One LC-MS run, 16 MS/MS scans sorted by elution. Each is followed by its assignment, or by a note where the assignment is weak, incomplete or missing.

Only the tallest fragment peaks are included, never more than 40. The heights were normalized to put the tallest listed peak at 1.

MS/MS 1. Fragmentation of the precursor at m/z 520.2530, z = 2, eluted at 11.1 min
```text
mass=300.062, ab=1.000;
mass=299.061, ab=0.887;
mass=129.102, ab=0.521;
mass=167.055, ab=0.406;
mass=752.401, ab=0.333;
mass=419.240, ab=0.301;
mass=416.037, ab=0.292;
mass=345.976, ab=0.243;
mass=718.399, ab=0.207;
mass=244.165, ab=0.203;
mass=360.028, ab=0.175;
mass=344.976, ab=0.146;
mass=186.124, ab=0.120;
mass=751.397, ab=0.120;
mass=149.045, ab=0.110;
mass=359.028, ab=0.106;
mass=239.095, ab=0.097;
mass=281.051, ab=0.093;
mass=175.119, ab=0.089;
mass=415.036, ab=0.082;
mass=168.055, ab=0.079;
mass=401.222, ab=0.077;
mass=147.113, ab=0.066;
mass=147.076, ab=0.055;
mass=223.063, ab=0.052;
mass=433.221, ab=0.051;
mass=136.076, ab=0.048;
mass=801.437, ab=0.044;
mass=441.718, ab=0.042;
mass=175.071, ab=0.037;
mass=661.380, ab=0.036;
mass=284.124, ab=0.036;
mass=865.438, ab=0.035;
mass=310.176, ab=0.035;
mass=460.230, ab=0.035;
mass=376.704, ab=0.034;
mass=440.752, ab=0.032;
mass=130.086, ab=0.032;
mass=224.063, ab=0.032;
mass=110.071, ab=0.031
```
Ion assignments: a2 at 147.076, b2 at 175.071, y1 at 175.119, y6-CH4SO++ at 401.222, y3 at 419.240, y6++ at 433.221, y4 at 661.380, y5 at 718.399, y6-CH4SO at 801.437, y6 at 865.438
Best hit: SSM[Oxidation]GK[GG]PFR, probability 0.90

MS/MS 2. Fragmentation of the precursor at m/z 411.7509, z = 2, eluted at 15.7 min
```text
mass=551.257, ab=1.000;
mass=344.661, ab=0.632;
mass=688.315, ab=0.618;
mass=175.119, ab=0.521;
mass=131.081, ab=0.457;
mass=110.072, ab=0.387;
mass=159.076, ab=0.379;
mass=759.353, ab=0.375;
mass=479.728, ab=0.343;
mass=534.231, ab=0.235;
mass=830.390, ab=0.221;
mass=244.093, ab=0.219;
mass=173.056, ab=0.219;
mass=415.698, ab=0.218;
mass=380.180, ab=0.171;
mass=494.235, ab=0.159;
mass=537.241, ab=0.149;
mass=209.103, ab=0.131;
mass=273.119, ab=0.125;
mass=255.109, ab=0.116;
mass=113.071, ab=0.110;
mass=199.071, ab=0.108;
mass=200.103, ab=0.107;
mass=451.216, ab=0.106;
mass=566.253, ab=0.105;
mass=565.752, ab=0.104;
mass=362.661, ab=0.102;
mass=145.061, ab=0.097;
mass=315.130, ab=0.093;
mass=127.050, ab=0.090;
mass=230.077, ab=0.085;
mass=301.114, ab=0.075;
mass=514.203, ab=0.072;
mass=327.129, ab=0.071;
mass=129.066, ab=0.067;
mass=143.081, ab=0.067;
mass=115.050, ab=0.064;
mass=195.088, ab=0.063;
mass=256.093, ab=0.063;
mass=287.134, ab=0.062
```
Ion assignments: H immonium at 110.072, y1 at 175.119
Best hit: QLAVVHR, probability 0.60; else something else, probability 0.40

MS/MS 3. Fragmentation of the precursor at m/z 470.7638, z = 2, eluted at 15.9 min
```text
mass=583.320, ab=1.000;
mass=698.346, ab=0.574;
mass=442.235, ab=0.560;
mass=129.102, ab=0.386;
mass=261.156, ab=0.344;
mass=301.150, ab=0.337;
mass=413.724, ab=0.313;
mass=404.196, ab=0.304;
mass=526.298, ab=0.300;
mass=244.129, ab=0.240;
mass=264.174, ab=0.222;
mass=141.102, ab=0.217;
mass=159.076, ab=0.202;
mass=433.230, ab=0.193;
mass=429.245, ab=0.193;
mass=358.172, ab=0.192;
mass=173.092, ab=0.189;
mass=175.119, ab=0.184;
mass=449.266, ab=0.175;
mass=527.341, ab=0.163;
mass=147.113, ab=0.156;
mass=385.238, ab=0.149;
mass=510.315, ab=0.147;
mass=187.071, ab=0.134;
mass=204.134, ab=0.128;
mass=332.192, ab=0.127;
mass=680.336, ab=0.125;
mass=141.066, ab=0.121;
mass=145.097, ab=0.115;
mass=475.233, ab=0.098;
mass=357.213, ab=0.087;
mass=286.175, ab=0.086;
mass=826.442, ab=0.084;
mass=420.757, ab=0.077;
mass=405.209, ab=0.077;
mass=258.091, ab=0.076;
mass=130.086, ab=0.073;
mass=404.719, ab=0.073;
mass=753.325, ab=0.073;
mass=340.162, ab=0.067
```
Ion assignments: y1-H2O at 129.102, y1-NH3 at 130.086, b2-H2O at 141.066, y1 at 147.113, b2 at 159.076
Best hit: TGGTGLHGLK, probability 0.60; else something else, probability 0.40

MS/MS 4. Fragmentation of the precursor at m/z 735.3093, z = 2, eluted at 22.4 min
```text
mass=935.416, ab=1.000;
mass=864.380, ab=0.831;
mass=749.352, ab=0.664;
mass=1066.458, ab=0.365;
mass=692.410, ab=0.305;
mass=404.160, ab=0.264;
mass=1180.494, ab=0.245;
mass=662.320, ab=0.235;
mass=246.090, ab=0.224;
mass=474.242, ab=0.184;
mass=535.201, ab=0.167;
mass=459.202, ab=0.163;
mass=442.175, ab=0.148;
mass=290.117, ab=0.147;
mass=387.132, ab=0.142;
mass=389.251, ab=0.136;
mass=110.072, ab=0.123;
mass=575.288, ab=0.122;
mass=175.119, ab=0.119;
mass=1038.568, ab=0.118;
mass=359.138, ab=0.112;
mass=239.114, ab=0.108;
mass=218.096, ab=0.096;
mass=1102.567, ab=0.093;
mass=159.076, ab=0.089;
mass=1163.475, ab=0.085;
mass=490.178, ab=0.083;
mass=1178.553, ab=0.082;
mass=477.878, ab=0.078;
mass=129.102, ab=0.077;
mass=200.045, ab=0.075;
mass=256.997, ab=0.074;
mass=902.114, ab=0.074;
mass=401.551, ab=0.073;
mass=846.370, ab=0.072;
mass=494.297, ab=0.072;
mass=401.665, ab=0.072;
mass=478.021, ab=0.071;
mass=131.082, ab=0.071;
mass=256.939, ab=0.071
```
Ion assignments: a2 at 131.082, b2 at 159.076, y1 at 175.119, internal-MN-CO at 218.096, internal-MN at 246.090, b3 at 290.117, b4-NH3 at 387.132, b4 at 404.160, y9-H2O++ at 459.202, y4 at 474.242, b5 at 535.201, y5 at 575.288, y6 at 662.320, y7 at 749.352, y8-H2O at 846.370, y8 at 864.380, y9 at 935.416, y10 at 1066.458, y11-NH3 at 1163.475, y11 at 1180.494
Best hit: TGMNMADSSTGNQR, probability 0.99

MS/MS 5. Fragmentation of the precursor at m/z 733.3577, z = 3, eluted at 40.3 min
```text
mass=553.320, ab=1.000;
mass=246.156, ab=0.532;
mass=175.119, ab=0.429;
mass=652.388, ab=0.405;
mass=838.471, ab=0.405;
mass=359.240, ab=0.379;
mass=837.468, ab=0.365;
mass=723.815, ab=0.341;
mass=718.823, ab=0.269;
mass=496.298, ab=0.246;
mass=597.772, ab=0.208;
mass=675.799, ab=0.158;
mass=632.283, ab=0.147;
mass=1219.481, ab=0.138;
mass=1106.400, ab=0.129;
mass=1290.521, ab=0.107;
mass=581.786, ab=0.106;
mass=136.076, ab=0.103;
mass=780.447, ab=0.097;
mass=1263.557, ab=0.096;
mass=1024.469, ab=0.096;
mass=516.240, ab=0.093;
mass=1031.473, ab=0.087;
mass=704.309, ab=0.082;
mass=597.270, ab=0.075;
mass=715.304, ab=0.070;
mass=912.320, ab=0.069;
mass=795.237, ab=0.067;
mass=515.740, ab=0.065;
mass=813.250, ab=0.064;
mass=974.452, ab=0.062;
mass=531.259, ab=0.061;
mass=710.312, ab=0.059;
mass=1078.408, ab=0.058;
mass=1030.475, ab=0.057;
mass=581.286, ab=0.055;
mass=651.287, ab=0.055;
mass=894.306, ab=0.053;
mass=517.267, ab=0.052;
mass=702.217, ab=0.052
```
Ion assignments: y1 at 175.119, y5 at 517.267, b9++ at 531.259, y10 at 1024.469
Best hit: LSGK[GG]HETGHIGDFTSGVADR, probability 0.60; else something else, probability 0.40

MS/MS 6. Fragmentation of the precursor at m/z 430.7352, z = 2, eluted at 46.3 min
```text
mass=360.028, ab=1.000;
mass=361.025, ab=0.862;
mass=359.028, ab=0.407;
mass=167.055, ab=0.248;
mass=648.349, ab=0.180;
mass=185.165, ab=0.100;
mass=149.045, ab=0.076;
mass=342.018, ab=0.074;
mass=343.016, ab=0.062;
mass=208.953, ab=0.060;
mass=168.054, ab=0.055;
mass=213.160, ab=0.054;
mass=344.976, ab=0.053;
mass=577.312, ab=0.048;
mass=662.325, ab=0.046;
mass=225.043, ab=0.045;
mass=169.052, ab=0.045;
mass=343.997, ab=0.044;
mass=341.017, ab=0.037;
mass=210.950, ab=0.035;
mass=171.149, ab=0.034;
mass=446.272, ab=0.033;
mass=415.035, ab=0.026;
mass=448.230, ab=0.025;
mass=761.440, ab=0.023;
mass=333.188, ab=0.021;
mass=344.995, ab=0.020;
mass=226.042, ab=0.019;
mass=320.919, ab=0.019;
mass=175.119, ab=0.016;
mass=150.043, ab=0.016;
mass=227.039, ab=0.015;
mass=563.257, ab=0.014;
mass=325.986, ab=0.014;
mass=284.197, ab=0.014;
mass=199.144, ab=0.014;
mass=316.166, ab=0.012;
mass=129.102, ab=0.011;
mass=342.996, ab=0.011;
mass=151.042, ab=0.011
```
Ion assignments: a2 at 171.149, y1 at 175.119, b2 at 199.144, y3 at 448.230, y4 at 563.257, y5 at 662.325
Best hit: VVVDWSR, probability 0.90

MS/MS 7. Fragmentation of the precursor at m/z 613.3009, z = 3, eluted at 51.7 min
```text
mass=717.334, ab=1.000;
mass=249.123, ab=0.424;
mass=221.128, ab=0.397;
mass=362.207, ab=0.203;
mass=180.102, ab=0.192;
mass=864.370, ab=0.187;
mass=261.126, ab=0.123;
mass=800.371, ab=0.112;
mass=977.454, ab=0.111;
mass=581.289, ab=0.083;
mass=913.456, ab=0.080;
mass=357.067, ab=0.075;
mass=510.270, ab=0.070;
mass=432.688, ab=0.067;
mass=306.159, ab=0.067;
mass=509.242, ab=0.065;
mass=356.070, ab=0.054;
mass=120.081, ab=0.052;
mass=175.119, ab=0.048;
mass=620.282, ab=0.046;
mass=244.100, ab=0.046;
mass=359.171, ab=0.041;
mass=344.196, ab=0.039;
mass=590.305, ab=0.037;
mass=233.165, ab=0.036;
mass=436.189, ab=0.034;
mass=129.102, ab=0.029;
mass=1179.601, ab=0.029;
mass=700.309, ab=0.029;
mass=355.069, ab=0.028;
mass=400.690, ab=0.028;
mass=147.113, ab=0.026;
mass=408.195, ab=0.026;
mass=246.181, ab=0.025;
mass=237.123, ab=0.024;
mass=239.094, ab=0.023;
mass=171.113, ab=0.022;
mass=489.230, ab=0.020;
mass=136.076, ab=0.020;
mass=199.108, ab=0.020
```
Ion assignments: Y immonium at 136.076, y1 at 175.119, y4 at 510.270
Best hit: AGVDGK[GG]LAC[Carbamidomethyl]DNITYAR, probability 0.60; else something else, probability 0.40
Probably mixed in: TFIM[Oxidation]PGQEMR/2 at m/z 613.29, with b2 at 249.123, y2 at 306.159, b3 at 362.207, b4 at 509.242, y5 at 620.282, y6 at 717.334, y7 at 864.370, y8 at 977.454

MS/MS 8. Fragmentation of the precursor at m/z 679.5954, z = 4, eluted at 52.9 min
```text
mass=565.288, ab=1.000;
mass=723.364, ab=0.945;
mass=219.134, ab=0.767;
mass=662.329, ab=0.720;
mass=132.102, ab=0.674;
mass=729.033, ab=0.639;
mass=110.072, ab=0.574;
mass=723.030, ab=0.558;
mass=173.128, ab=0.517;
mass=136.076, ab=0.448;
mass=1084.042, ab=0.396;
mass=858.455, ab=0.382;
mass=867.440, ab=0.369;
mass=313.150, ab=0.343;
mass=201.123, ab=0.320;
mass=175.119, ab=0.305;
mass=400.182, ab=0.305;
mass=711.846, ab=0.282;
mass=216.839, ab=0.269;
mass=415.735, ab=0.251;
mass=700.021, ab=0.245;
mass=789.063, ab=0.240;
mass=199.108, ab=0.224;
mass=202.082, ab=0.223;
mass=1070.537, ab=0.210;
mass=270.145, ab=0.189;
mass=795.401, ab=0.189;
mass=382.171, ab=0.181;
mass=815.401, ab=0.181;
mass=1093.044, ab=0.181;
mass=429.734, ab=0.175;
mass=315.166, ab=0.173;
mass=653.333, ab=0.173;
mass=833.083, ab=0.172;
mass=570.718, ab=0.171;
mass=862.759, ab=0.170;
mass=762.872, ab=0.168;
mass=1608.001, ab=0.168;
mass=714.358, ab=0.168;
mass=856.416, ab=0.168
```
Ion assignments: H immonium at 110.072, y1 at 132.102, internal-TP at 199.108, a2 at 201.123, internal-NS at 202.082, y2 at 219.134, internal-ATP at 270.145, internal-PTN at 313.150, y3-H2O at 315.166, internal-SPTN at 400.182, b6++ at 429.734, b17+++ at 662.329, b18+++ at 700.021, b12++ at 711.846, b19+++ at 729.033, b22+++ at 833.083, b6 at 858.455, b15++ at 867.440, b8 at 1070.537, b19-H2O++ at 1084.042, b19++ at 1093.044
Best hit: IDHK[GG]HLPDSGHATPLHNLSPTNSI, probability 0.90

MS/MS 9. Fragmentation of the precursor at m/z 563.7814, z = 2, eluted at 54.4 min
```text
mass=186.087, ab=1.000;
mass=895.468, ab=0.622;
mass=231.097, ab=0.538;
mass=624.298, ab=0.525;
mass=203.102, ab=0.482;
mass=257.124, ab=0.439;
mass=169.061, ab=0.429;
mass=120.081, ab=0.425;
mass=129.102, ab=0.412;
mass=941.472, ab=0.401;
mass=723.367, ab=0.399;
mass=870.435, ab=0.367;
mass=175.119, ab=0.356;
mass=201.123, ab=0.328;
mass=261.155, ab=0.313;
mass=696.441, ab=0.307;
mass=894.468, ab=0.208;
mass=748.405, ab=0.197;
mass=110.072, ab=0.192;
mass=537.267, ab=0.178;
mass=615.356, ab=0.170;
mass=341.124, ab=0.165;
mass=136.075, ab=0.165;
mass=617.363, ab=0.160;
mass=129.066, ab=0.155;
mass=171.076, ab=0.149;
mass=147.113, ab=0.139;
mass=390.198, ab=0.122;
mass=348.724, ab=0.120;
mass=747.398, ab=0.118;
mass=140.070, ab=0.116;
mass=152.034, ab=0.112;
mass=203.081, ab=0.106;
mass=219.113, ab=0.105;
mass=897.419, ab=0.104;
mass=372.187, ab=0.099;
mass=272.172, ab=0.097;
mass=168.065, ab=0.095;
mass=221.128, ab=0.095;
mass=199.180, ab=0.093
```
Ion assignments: F immonium at 120.081, y1-H2O at 129.102, y1 at 147.113, b2-NH3 at 169.061, b2 at 186.087, internal-AF at 219.113, b3 at 257.124, y2 at 261.155, y3-H2O at 372.187, y3 at 390.198, y4 at 537.267, y5 at 624.298, y6 at 723.367, y7 at 870.435, y8 at 941.472
Best hit: GQAFVSFENK, probability 0.99

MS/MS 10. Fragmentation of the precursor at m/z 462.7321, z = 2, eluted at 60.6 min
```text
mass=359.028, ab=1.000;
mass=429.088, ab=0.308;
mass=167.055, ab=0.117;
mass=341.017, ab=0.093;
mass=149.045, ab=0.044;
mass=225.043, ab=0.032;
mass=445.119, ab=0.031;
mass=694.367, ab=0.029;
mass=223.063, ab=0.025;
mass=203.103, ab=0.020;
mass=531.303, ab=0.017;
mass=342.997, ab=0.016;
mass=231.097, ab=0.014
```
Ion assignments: a2 at 203.103, b2 at 231.097, y4 at 531.303, y5 at 694.367
Best hit: TEYGLWR, probability 0.90

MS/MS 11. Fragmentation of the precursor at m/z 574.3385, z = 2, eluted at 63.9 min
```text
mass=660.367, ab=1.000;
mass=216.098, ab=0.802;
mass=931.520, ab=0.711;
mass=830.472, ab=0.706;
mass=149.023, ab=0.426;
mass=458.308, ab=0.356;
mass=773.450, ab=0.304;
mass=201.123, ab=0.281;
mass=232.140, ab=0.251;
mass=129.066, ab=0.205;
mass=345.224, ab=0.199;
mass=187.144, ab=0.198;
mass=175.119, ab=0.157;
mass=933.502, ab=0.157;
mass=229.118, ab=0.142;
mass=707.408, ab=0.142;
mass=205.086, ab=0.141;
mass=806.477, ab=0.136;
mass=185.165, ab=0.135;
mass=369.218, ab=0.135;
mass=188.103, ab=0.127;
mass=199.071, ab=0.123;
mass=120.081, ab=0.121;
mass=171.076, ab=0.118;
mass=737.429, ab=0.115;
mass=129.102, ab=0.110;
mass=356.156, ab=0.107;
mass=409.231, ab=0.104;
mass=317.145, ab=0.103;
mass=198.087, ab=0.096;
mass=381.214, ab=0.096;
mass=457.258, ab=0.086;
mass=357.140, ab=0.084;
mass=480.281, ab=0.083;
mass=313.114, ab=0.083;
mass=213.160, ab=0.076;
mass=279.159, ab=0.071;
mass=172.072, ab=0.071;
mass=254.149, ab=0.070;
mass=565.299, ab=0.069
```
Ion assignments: y1-H2O at 129.102, a2 at 201.123, b2 at 229.118, y3 at 381.214, y4 at 480.281, y6 at 707.408, y7 at 806.477
Best hit: EVIVQVVYAK, probability 0.90
Probably mixed in: TNTGLSDIIGR/2 at m/z 573.81, with y1 at 175.119, b2 at 216.098, y2 at 232.140, b3 at 317.145, y3 at 345.224, y4 at 458.308, y6 at 660.367, y7 at 773.450, y8 at 830.472, y9 at 931.520

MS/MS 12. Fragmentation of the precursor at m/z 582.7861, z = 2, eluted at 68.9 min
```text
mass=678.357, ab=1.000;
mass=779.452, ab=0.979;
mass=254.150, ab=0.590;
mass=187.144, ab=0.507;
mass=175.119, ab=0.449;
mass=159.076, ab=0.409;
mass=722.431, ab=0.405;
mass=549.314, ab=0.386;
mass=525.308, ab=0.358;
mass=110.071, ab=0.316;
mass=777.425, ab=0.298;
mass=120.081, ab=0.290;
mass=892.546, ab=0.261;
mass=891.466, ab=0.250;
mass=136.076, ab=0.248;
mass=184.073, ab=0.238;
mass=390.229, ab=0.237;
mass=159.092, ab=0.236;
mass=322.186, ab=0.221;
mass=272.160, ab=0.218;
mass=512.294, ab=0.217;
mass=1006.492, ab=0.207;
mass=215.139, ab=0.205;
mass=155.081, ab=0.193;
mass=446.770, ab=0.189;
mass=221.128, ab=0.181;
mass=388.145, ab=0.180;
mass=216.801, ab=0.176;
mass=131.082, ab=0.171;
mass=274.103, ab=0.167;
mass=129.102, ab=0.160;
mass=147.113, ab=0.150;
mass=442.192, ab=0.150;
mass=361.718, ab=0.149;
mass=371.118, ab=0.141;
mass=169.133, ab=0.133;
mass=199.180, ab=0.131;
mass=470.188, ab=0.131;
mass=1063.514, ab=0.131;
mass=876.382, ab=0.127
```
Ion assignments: F immonium at 120.081, a2 at 131.082, b2 at 159.076, y1 at 175.119, b3 at 274.103, y2 at 322.186, b4-NH3 at 371.118, b4 at 388.145, b5-NH3 at 470.188, y4 at 549.314, y5 at 678.357, y6 at 777.425, y7 at 891.466, y8 at 1006.492, y9 at 1063.514
Best hit: TGDNVENLFR, probability 0.99
Probably mixed in: ASLLGPLHSLR/2 at m/z 582.35, with b3 at 272.160, y4 at 512.294, y6 at 722.431, y7 at 779.452

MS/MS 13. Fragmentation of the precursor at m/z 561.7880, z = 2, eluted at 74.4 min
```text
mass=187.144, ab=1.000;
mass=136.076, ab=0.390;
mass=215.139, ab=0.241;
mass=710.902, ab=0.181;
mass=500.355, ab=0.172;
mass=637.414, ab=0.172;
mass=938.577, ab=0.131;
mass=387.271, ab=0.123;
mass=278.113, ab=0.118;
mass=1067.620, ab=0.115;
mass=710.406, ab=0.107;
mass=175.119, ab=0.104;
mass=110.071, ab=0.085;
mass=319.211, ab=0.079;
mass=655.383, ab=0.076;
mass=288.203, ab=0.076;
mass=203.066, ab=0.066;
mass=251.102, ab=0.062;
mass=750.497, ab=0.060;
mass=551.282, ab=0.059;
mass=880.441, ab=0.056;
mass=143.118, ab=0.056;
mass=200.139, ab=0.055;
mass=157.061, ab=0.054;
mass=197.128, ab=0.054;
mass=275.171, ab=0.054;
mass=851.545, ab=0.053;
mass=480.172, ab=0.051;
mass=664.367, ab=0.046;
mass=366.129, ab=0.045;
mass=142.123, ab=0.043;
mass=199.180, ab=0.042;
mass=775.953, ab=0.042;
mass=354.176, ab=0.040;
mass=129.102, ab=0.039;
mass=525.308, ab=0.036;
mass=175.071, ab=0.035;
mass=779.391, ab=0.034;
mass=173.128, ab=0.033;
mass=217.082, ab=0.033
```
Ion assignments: y1-H2O at 129.102, a2 at 215.139, y3 at 275.171, y5 at 551.282, y6 at 664.367, y7 at 779.391, y8 at 880.441
Best hit: EITDLFEAGK, probability 0.90

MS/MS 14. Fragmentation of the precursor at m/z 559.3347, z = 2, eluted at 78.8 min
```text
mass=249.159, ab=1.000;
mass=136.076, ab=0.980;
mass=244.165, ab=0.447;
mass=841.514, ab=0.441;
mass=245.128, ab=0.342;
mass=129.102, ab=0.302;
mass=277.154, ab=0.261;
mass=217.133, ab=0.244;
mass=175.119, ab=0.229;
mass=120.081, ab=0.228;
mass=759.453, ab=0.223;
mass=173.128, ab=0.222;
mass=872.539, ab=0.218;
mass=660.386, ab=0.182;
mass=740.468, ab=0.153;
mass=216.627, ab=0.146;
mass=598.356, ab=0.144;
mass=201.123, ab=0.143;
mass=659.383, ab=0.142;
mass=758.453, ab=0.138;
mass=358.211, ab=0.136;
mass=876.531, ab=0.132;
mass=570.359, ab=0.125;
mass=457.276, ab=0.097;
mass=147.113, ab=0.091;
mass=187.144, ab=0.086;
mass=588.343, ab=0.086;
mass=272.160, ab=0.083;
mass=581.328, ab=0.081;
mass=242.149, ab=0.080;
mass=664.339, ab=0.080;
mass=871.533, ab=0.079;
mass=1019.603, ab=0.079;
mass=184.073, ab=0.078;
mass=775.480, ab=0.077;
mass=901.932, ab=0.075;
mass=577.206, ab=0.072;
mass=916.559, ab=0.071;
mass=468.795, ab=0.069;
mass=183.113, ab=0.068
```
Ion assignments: y1-H2O at 129.102, Y immonium at 136.076, y1 at 147.113, y2 at 244.165, a2 at 249.159, internal-LTG at 272.160, b2 at 277.154, y4 at 457.276, y9-H2O++ at 468.795, y5 at 570.359, y7 at 740.468, y8 at 841.514
Best hit: YLTGLINVPK, probability 0.99

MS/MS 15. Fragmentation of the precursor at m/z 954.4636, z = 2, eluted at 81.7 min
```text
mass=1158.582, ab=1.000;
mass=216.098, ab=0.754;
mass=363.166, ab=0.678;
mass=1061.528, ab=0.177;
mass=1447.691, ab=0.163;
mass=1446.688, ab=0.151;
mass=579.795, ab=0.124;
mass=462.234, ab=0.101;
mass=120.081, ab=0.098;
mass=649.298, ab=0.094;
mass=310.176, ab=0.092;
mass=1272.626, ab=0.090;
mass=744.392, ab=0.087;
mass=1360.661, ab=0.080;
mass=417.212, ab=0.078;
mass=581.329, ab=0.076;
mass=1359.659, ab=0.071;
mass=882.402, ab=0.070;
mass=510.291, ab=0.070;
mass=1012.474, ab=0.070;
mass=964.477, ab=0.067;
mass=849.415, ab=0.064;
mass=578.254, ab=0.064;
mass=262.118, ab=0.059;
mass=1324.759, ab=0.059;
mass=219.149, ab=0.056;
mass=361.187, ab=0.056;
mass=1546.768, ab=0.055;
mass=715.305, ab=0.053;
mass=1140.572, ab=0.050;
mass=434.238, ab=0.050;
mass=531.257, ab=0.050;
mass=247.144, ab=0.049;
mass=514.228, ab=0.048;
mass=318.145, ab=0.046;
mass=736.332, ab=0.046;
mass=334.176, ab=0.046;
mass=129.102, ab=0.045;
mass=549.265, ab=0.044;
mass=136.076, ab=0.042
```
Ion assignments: F immonium at 120.081, y1-H2O at 129.102, Y immonium at 136.076, b2 at 216.098, internal-FV-CO at 219.149, internal-FV at 247.144, internal-NF at 262.118, y2 at 310.176, internal-PGY at 318.145, internal-FVS at 334.176, internal-NFV at 361.187, b3 at 363.166, a4 at 434.238, b4 at 462.234, y4 at 510.291, b5-H2O at 531.257, b5 at 549.265, y10++ at 579.795, y5 at 581.329, internal-PPGYYA at 649.298, y6 at 744.392, y8 at 964.477, y9 at 1061.528, y10-H2O at 1140.572, y10 at 1158.582, y11 at 1272.626, y12 at 1359.659, y12 iso1 at 1360.661, y13 at 1446.688, y13 iso1 at 1447.691
Best hit: TNFVSSNPPGYYASLYK, probability 0.99

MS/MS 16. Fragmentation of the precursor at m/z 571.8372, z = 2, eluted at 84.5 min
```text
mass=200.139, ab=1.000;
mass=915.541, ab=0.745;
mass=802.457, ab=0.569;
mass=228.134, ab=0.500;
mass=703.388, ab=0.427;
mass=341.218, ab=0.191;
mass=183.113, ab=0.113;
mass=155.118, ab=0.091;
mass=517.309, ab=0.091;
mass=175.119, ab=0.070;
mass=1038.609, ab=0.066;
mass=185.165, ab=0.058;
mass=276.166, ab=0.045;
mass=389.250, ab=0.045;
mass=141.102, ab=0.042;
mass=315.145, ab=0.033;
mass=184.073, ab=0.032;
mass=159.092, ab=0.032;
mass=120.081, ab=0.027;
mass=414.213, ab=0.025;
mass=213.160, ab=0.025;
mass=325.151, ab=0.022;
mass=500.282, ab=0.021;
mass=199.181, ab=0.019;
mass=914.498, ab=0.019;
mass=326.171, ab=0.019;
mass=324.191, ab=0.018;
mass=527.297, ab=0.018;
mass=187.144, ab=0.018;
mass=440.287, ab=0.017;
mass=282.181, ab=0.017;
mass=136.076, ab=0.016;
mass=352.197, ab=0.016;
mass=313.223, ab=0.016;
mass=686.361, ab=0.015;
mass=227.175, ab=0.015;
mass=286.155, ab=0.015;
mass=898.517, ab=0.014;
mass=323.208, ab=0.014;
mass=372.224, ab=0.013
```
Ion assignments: W immonium at 159.092, y1 at 175.119, internal-IV-CO at 185.165, internal-II-CO at 199.181, a2 at 200.139, internal-IV at 213.160, internal-II at 227.175, b2 at 228.134, y2 at 276.166, internal-VW at 286.155, a3 at 313.223, internal-WQ at 315.145, b3-H2O at 323.208, b3-NH3 at 324.191, b3 at 341.218, y5++ at 352.197, y3-NH3 at 372.224, y3 at 389.250, internal-VWQ at 414.213, b4 at 440.287, y4-NH3 at 500.282, y4 at 517.309, internal-IVWQ at 527.297, y5-NH3 at 686.361, y5 at 703.388, y6 at 802.457, y7-NH3 at 898.517, y7 at 915.541
Best hit: NIIVWQLTR, probability 0.99

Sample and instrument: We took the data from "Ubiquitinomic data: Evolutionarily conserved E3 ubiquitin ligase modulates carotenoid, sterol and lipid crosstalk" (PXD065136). Sample species: Phaffia rhodozyma. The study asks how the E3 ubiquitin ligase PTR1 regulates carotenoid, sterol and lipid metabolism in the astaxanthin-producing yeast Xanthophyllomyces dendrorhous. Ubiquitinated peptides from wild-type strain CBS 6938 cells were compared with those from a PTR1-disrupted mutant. Experimental condition: strain: CBS 6938; material: cells; time: 12 h culture; extract: K-ε-GG ubiquitin remnant peptide enrichment. The enzyme used for digestion was trypsin. Recorded with HCD fragmentation (instrument: Q Exactive HF-X).